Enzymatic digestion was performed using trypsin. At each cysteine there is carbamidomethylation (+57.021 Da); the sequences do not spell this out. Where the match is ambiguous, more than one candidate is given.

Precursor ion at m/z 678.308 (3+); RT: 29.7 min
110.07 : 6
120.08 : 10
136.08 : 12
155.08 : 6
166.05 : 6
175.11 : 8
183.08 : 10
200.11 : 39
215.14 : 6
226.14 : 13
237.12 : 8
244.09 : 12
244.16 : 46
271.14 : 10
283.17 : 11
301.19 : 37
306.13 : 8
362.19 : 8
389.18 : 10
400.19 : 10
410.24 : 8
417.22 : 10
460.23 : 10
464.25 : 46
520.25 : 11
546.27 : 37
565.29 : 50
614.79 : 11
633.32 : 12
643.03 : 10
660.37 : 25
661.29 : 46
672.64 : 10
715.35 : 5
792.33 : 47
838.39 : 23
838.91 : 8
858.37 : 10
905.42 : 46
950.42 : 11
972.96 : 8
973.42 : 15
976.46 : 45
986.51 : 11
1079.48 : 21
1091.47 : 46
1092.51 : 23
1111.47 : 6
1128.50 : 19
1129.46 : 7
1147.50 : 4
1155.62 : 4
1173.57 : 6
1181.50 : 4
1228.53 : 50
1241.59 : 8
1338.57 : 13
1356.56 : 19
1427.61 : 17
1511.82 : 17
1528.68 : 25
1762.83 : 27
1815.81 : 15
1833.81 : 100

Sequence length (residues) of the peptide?
Residue count: 18.

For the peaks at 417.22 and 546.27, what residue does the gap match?
The gap is 129.05, which matches glutamate (E), residue mass 129.04.

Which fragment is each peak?
y16 1833.81, y10 1228.53, y6 792.33, y9 1091.47, y5 661.29, y7 905.42, y8 976.46, y4 546.27, y13 1528.68, y14^2+ 838.39, b11 1128.50, y12 1427.61, y16-H2O 1815.81, y11-H2O 1338.57, internal EN 244.09, b3 271.14, y3-NH3 400.19, imm(F) 120.08, b2-NH3 183.08, y3 417.22, precursor-NH3^3+ 672.64, b12 1241.59, b11-NH3 1111.47, imm(H) 110.07

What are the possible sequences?
1. AQASFTAQHDALMDENQR: almost certain

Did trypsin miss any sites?
None were missed.

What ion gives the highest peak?
m/z 1833.81 is labelled y16, which refers to the last 16 residues (ASFTAQHDALMDENQR), charge 1+.

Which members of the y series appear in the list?
y3, y4, y5, y6, y7, y8, y9, y10, y12, y13, y14 and y16.